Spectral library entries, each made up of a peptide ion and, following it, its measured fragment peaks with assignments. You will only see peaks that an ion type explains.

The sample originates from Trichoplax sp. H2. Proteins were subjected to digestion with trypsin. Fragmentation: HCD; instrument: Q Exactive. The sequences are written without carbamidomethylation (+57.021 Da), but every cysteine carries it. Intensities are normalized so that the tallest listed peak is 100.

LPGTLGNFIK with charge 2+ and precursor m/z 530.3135
'74.060' '2' imm(T)
'84.081' '15' imm(K-NH3)
'86.097' '100' imm(L/I)
'120.081' '33' imm(F)
'127.086' '2' internal PG-CO
'129.102' '15' y1-H2O+
'130.086' '12' y1-NH3+
'147.113' '24' y1+
'155.081' '10' internal PG
'183.149' '14' a2+
'211.144' '8' b2+
'238.118' '1' internal PGT-H2O
'256.128' '5' internal PGT
'260.196' '2' y2+
'319.139' '1' internal GNF
'351.199' '1' b4-H2O+
'407.262' '1' y3+
'464.766' '18' y9-H2O++
'473.770' '40' y9++
'540.273' '2' internal PGTLGN
'578.327' '8' y5+
'691.409' '5' y6+
'782.420' '2' b8-H2O+
'792.454' '6' y7+
'831.466' '2' y8-H2O+
'849.482' '23' y8+
'946.526' '6' y9+
Posterior probability: 99%

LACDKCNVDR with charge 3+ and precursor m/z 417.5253
'72.081' '13' imm(V)
'84.081' '8' imm(K-NH3)
'86.097' '100' imm(L/I)
'133.043' '7' imm(C(cam))
'157.133' '13' a2+
'158.093' '1' y1-NH3+
'175.119' '12' y1+
'185.128' '4' b2+
'276.065' '1' internal CD
'290.144' '2' y2+
'389.214' '1' y3+
'396.193' '4' y6++
'453.709' '2' y7++
'503.258' '2' y4+
'533.722' '2' y8++
'663.280' '1' y5+
Posterior probability: 99%

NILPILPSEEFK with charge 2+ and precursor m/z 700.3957
'102.055' '13' imm(E)
'120.081' '22' imm(F)
'129.102' '66' y1-H2O+
'130.086' '9' y1-NH3+
'147.113' '9' y1+
'183.148' '19' internal LP-CO
'200.139' '100' a2+
'211.144' '17' internal LP
'228.134' '73' b2+
'294.178' '3' y2+
'323.205' '3' b3-H2O+
'324.226' '5' internal ILP
'341.217' '24' b3+
'530.287' '16' y9++
'586.836' '3' y10++
'736.349' '30' y6+
'849.431' '14' y7+
'1059.569' '49' y9+
'1172.641' '5' y10+
Posterior probability: 99%

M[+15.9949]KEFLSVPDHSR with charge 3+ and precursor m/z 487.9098
'102.055' '3' imm(E)
'110.071' '20' imm(H)
'120.081' '16' imm(F)
'175.119' '22' y1+
'183.113' '15' internal LS-H2O
'185.092' '3' internal PD-CO
'187.108' '3' internal SV
'200.109' '8' y3++
'201.123' '5' internal LS
'212.139' '4' b2-CH4SO+
'213.086' '8' internal PD
'262.152' '16' y2+
'297.142' '8' y5-H2O++
'306.148' '70' y5++
'399.210' '49' y3+
'514.236' '15' y4+
'593.278' '5' y5-H2O+
'594.259' '3' y5-NH3+
'611.288' '100' y5+
'734.350' '11' b6-H2O+
'752.365' '15' b6+
Posterior probability: 95%

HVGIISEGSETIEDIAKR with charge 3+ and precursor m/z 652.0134
'143.118' '5' internal GI-CO
'171.112' '10' internal GI
'173.129' '56' internal IS-CO
'175.119' '45' y1+
'187.144' '20' internal TI-CO
'199.071' '5' internal SE-H2O
'199.181' '7' internal II-CO
'201.124' '25' internal IS
'209.140' '100' a2+
'215.137' '7' internal TI
'217.081' '19' internal SE
'227.174' '5' internal II
'237.135' '85' b2+
'243.135' '6' internal IE
'284.196' '6' internal GII
'303.214' '7' y2+
'357.199' '12' y6-H2O++
'359.696' '8' b7-H2O++
'366.204' '7' y6++
'374.250' '29' y3+
'407.239' '34' b4+
'422.746' '6' y7++
'473.272' '9' y8++
'487.334' '37' y4+
'496.246' '7' b10-H2O++
'520.325' '38' b5+
'546.769' '7' b11-H2O++
'602.364' '43' y5+
'607.357' '9' b6+
'609.821' '8' y11++
'731.404' '77' y6+
'793.424' '13' b8+
'844.481' '42' y7+
'859.444' '27' y16++
'859.951' '34' y16++ iso1
'880.451' '24' b9+
'881.468' '8' b17-H2O++
'945.538' '38' y8+
'1009.490' '9' b10+
'1074.572' '9' y9+
'1092.525' '6' b11-H2O+
'1110.535' '22' b11+
Posterior probability: 99%